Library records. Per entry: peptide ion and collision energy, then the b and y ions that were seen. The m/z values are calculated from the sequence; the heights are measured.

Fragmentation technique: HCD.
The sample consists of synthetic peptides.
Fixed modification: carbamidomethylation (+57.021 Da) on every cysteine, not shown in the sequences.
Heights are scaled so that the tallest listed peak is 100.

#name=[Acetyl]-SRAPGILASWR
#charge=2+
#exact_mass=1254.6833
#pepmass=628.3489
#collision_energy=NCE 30
| Mass | Intensity | Ion |
| ----- | ----- | ----- |
| 175.119 | 73 | y1 |
| 286.151 | 84 | b2 |
| 357.188 | 42 | b3 |
| 361.198 | 11 | y2 |
| 369.219 | 12 | b7^2 |
| 404.737 | 8 | b8^2 |
| 448.230 | 9 | y3 |
| 450.259 | 50 | y8^2 |
| 485.777 | 12 | y9^2 |
| 511.262 | 4 | b5 |
| 519.267 | 17 | y4 |
| 563.828 | 9 | y10^2 |
| 624.346 | 33 | b6 |
| 632.352 | 30 | y5 |
| 737.430 | 25 | b7 |
| 745.436 | 6 | y6 |
| 802.457 | 12 | y7 |
| 808.468 | 29 | b8 |
| 895.500 | 34 | b9 |
| 899.510 | 100 | y8 |
| 970.547 | 52 | y9 |
| 1081.579 | 22 | b10 |
$$$$

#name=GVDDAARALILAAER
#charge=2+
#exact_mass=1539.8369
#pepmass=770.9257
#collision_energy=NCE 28
| Mass | Intensity | Ion |
| ----- | ----- | ----- |
| 175.119 | 36 | y1 |
| 272.124 | 2 | b3 |
| 304.162 | 2 | y2 |
| 375.199 | 4 | y3 |
| 446.236 | 5 | y4 |
| 491.769 | 4 | b10^2 |
| 548.311 | 4 | b11^2 |
| 559.320 | 7 | y5 |
| 577.854 | 100 | y11^2 |
| 583.830 | 3 | b12^2 |
| 619.349 | 2 | b13^2 |
| 635.367 | 95 | y12^2 |
| 672.404 | 6 | y6 |
| 685.326 | 5 | b7 |
| 692.881 | 5 | y13^2 |
| 742.415 | 5 | y14^2 |
| 785.488 | 8 | y7 |
| 856.525 | 13 | y8 |
| 869.448 | 3 | b9 |
| 982.532 | 8 | b10 |
| 1095.616 | 8 | b11 |
| 1166.653 | 4 | b12 |
| 1237.690 | 4 | b13 |
| 1366.733 | 20 | b14 |
$$$$

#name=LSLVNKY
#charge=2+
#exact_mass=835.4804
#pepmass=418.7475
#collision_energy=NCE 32
| Mass | Intensity | Ion |
| ----- | ----- | ----- |
| 182.081 | 36 | y1 |
| 201.123 | 100 | b2 |
| 310.176 | 82 | y2 |
| 314.207 | 16 | b3 |
| 318.689 | 4 | y5^2 |
| 424.219 | 77 | y3 |
| 523.287 | 49 | y4 |
| 636.372 | 56 | y5 |
| 723.404 | 7 | y6 |
$$$$

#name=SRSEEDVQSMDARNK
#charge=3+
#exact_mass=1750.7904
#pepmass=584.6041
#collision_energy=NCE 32
| Mass | Intensity | Ion |
| ----- | ----- | ----- |
| 147.113 | 2 | y1 |
| 244.140 | 2 | b2 |
| 244.651 | 6 | y4^2 |
| 261.156 | 1 | y2 |
| 295.132 | 2 | b5^2 |
| 302.164 | 2 | y5^2 |
| 352.646 | 11 | b6^2 |
| 367.684 | 5 | y6^2 |
| 402.180 | 8 | b7^2 |
| 411.200 | 10 | y7^2 |
| 417.257 | 2 | y3 |
| 460.215 | 4 | b4 |
| 475.230 | 8 | y8^2 |
| 488.294 | 19 | y4 |
| 509.725 | 4 | b9^2 |
| 524.764 | 7 | y9^2 |
| 589.258 | 8 | b5 |
| 603.321 | 24 | y5 |
| 704.285 | 100 | b6 |
| 734.361 | 16 | y6 |
| 746.328 | 3 | b13^2 |
| 754.836 | 2 | y13^2 |
| 803.353 | 47 | b7 |
| 821.393 | 53 | y7 |
| 931.412 | 12 | b8 |
| 949.452 | 12 | y8 |
| 1018.444 | 5 | b9 |
| 1264.511 | 2 | b11 |
$$$$

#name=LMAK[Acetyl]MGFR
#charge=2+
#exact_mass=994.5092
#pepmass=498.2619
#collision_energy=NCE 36
| Mass | Intensity | Ion |
| ----- | ----- | ----- |
| 175.119 | 10 | y1 |
| 245.132 | 13 | b2 |
| 316.169 | 1 | b3 |
| 322.187 | 2 | y2 |
| 340.681 | 3 | y5^2 |
| 376.200 | 1 | y6^2 |
| 379.209 | 16 | y3 |
| 510.249 | 33 | y4 |
| 680.355 | 24 | y5 |
| 751.392 | 100 | y6 |
| 882.432 | 28 | y7 |
$$$$

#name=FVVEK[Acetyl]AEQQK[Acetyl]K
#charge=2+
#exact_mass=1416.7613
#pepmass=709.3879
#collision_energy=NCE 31
| Mass | Intensity | Ion |
| ----- | ----- | ----- |
| 147.113 | 21 | y1 |
| 247.144 | 100 | b2 |
| 317.218 | 29 | y2 |
| 346.213 | 15 | b3 |
| 445.277 | 14 | y3 |
| 472.264 | 15 | y7^2 |
| 475.255 | 8 | b4 |
| 536.785 | 4 | y8^2 |
| 573.336 | 23 | y4 |
| 586.320 | 10 | y9^2 |
| 645.361 | 8 | b5 |
| 702.378 | 43 | y5 |
| 716.398 | 3 | b6 |
| 773.415 | 92 | y6 |
| 943.521 | 65 | y7 |
| 1072.563 | 71 | y8 |
| 1171.632 | 81 | y9 |
$$$$

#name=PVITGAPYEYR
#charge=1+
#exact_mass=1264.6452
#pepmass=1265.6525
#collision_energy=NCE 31
| Mass | Intensity | Ion |
| ----- | ----- | ----- |
| 175.119 | 30 | y1 |
| 197.128 | 14 | b2 |
| 310.213 | 14 | b3 |
| 338.182 | 100 | y2 |
| 411.260 | 8 | b4 |
| 467.225 | 5 | y3 |
| 468.282 | 10 | b5 |
| 539.319 | 32 | b6 |
| 636.372 | 5 | b7 |
| 727.341 | 24 | y5 |
| 798.378 | 11 | y6 |
| 799.435 | 4 | b8 |
| 855.400 | 15 | y7 |
| 928.477 | 16 | b9 |
| 956.447 | 7 | y8 |
| 1091.541 | 6 | b10 |
$$$$

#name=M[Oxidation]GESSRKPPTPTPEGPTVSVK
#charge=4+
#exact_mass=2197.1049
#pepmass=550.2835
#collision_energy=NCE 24
| Mass | Intensity | Ion |
| ----- | ----- | ----- |
| 147.113 | 4 | y1 |
| 315.695 | 29 | y6^2 |
| 333.213 | 4 | y3 |
| 344.205 | 21 | y7^2 |
| 429.212 | 50 | b12^3 |
| 432.282 | 4 | y4 |
| 457.253 | 100 | y9^2 |
| 461.563 | 8 | b13^3 |
| 504.577 | 33 | b14^3 |
| 523.584 | 17 | b15^3 |
| 533.329 | 8 | y5 |
| 544.264 | 21 | b10^2 |
| 630.382 | 21 | y6 |
| 643.314 | 92 | b12^2 |
| 684.364 | 4 | y20^3 |
| 687.404 | 42 | y7 |
| 756.362 | 25 | b14^2 |
| 784.872 | 25 | b15^2 |
| 816.446 | 8 | y8 |
| 913.499 | 38 | y9 |
$$$$

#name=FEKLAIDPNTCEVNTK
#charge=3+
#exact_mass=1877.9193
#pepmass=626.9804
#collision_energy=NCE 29
| Mass | Intensity | Ion |
| ----- | ----- | ----- |
| 147.113 | 26 | y1 |
| 248.160 | 23 | y2 |
| 277.118 | 23 | b2 |
| 362.203 | 41 | y3 |
| 375.676 | 10 | y6^2 |
| 405.213 | 13 | b3 |
| 409.226 | 23 | b7^2 |
| 426.200 | 14 | y7^2 |
| 457.753 | 9 | b8^2 |
| 461.272 | 30 | y4 |
| 518.297 | 33 | b4 |
| 531.748 | 93 | y9^2 |
| 565.298 | 6 | b10^2 |
| 589.334 | 51 | b5 |
| 590.314 | 59 | y5 |
| 702.419 | 40 | b6 |
| 750.345 | 77 | y6 |
| 801.911 | 4 | y14^2 |
| 817.445 | 100 | b7 |
| 851.393 | 73 | y7 |
| 965.436 | 26 | y8 |
| 1028.541 | 10 | b9 |
| 1062.488 | 26 | y9 |
$$$$

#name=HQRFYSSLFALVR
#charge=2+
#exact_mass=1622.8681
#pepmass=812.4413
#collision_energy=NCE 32
| Mass | Intensity | Ion |
| ----- | ----- | ----- |
| 175.119 | 97 | y1 |
| 266.125 | 39 | b2 |
| 422.226 | 15 | b3 |
| 453.714 | 10 | b7^2 |
| 458.309 | 8 | y4 |
| 510.257 | 24 | b8^2 |
| 583.791 | 29 | b9^2 |
| 619.309 | 100 | b10^2 |
| 675.851 | 24 | b11^2 |
| 679.883 | 21 | y11^2 |
| 743.912 | 26 | y12^2 |
| 805.493 | 11 | y7 |
| 892.525 | 21 | y8 |
| 1019.506 | 13 | b8 |
| 1055.588 | 24 | y9 |
| 1166.574 | 11 | b9 |
| 1202.657 | 44 | y10 |
| 1237.611 | 21 | b10 |
| 1350.695 | 18 | b11 |
| 1449.764 | 27 | b12 |
$$$$

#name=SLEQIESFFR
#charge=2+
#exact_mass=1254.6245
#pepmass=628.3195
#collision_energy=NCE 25
| Mass | Intensity | Ion |
| ----- | ----- | ----- |
| 175.119 | 8 | y1 |
| 201.123 | 55 | b2 |
| 322.187 | 14 | y2 |
| 330.166 | 24 | b3 |
| 399.711 | 4 | y6^2 |
| 458.225 | 29 | b4 |
| 463.740 | 7 | y7^2 |
| 469.256 | 14 | y3 |
| 528.261 | 21 | y8^2 |
| 556.288 | 46 | y4 |
| 571.309 | 16 | b5 |
| 584.803 | 4 | y9^2 |
| 685.330 | 100 | y5 |
| 700.351 | 4 | b6 |
| 787.383 | 2 | b7 |
| 798.414 | 64 | y6 |
| 926.473 | 48 | y7 |
| 1055.516 | 47 | y8 |
$$$$

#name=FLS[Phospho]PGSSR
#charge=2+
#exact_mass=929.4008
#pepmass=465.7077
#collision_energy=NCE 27
| Mass | Intensity | Ion |
| ----- | ----- | ----- |
| 175.119 | 8 | y1 |
| 252.132 | 25 | y5^2 |
| 261.160 | 25 | b2 |
| 349.183 | 6 | y3 |
| 392.173 | 4 | y7^2 |
| 406.204 | 19 | y4 |
| 428.158 | 22 | b3 |
| 503.257 | 100 | y5 |
| 670.256 | 37 | y6 |
| 783.340 | 4 | y7 |
$$$$

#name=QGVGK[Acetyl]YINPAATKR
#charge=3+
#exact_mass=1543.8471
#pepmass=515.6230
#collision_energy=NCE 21
| Mass | Intensity | Ion |
| ----- | ----- | ----- |
| 186.087 | 3 | b2 |
| 238.153 | 1 | y4^2 |
| 285.156 | 6 | b3 |
| 322.198 | 21 | y6^2 |
| 342.177 | 16 | b4 |
| 379.219 | 18 | y7^2 |
| 394.719 | 3 | b7^2 |
| 404.262 | 2 | y3 |
| 435.761 | 18 | y8^2 |
| 451.740 | 4 | b8^2 |
| 475.299 | 9 | y4 |
| 500.267 | 2 | b9^2 |
| 512.283 | 4 | b5 |
| 517.293 | 100 | y9^2 |
| 546.336 | 2 | y5 |
| 602.346 | 12 | y10^2 |
| 630.857 | 39 | y11^2 |
| 643.389 | 25 | y6 |
| 675.346 | 10 | b6 |
| 680.391 | 9 | y12^2 |
| 708.902 | 6 | y13^2 |
| 757.432 | 12 | y7 |
| 788.430 | 3 | b7 |
| 902.473 | 5 | b8 |
$$$$